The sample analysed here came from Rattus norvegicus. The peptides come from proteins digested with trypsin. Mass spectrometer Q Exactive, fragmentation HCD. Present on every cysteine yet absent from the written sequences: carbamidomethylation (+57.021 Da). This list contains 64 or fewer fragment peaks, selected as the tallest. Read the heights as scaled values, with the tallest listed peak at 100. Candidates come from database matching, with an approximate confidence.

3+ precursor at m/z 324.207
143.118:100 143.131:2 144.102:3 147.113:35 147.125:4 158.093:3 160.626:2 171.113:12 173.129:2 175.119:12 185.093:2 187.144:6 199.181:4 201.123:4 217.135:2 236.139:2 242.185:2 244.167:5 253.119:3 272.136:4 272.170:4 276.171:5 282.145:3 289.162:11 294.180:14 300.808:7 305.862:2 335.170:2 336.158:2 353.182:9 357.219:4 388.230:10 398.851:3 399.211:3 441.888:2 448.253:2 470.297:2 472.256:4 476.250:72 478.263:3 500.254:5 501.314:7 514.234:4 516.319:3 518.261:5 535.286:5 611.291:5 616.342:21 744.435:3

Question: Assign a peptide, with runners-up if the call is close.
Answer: ILKDIVNR - confident, 99%

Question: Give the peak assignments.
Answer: y1-NH3 (158.093) | y1 (175.119) | a2 (199.181) | y2-NH3 (272.136) | y2 (289.162) | y3 (388.230) | b4 (470.297) | y4 (501.314) | y5 (616.342) | y6 (744.435)

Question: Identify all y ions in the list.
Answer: y1, y2, y3, y4, y5 and y6.

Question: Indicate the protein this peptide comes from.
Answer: Isoleucine--tRNA ligase, mitochondrial (Iars2, A0A0G2K261), residues 131 to 138; the same sequence is also encoded elsewhere (other genes: 1).

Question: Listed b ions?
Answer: b4.